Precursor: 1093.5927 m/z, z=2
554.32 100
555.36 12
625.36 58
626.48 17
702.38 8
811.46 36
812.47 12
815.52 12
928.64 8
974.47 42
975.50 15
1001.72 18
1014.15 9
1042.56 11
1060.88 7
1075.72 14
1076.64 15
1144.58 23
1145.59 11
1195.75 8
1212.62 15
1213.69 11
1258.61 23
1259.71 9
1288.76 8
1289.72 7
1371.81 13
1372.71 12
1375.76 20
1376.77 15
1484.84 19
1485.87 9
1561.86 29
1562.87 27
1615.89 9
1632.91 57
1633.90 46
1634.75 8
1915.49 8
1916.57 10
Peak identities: y5 (554.32), y6 (625.36), y7 (811.46), y8 (974.47), y10 (1144.58), y11 (1258.61), y12 (1371.81), y13 (1484.84), y18 2+ (1001.72), b7 (702.38), b8 (815.52), b9 (928.64), b10 (1042.56), b12 (1212.62), b13 (1375.76), b14 (1561.86), b15 (1632.91), b12-NH3 (1195.75), b15-NH3 (1615.89), y5 13C (555.36), y6 13C (626.48), y7 13C (812.47), y8 13C (975.50), y10 13C (1145.59), b12 13C (1213.69), y11 13C (1259.71), y12 13C (1372.71), b13 13C (1376.77), y13 13C (1485.87), b14 13C (1562.87), b15 13C (1633.90)
Potential peptides:
  IAPYASVIINGIYWAPNAPR 99%
PTMs: none
Chemical formula: C104H156N26O26
Monoisotopic mass: 2185.1684 Da
Mass error: +1.1 ppm
Explained intensity: 89%
Bond coverage: 9 of 19
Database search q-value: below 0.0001
Neutral mass: 2185.171 Da
Residues the ladder does not order: I1-A2, P3-V7, G11-I12, P16-R20

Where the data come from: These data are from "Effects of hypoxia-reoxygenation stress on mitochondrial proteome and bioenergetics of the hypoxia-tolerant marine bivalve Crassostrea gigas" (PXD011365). The biological source of the sample is Magallana gigas. Sample conditions: material: gill mitochondria; extract: phosphoprotein-enriched mitochondrial proteins. Proteins were digested with trypsin. Fragments were measured at unit resolution, so match them within 0.5 m/z.